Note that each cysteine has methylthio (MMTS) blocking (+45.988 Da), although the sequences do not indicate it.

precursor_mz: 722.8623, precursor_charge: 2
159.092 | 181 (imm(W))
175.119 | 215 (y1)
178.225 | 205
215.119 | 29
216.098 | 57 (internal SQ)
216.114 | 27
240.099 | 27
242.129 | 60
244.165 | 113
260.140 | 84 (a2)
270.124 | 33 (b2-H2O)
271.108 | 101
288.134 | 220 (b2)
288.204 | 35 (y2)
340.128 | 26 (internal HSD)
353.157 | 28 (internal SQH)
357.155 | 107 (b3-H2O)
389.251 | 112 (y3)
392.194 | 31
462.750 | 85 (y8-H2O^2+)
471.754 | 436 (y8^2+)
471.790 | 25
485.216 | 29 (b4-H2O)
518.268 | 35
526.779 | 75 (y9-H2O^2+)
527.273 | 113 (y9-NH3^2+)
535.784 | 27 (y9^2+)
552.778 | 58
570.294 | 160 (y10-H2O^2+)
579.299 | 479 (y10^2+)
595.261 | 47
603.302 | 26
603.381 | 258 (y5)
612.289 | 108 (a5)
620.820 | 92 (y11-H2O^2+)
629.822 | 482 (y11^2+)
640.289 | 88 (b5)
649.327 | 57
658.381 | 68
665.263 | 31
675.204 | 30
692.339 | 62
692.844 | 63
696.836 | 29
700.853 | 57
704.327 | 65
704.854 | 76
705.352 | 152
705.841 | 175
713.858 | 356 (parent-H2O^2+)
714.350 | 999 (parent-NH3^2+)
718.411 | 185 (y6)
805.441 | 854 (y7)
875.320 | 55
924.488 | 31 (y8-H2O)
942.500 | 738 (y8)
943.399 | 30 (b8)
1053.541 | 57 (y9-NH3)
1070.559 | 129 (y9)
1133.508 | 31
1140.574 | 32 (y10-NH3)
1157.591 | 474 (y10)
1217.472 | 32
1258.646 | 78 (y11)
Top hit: WTSQHSDTLTLR [secure]
Modified residues: none
Formula: C62H97N19O21
Calculated mass: 1443.7106 Da
Mass error: -0.4 ppm
Matched intensity: 81%
Protein's organism: Mus musculus
Neutral mass: 1443.710 Da
Order not fixed by the main ion series: none

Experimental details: Sample source (organism): Mus musculus. Recorded for this sample: strain: TSGFP trophoblast stem cell line; material: trophoblast stem cells; genotype: Tbl1x-3xFlag overexpression; treatment: PD0325901; dose: 3 µM; extract: anti-FLAG co-immunoprecipitation of nuclear extract, on-bead digest; method: Orbitrap Fusion Lumos. Proteolysis: trypsin. Fragmentation used: HCD.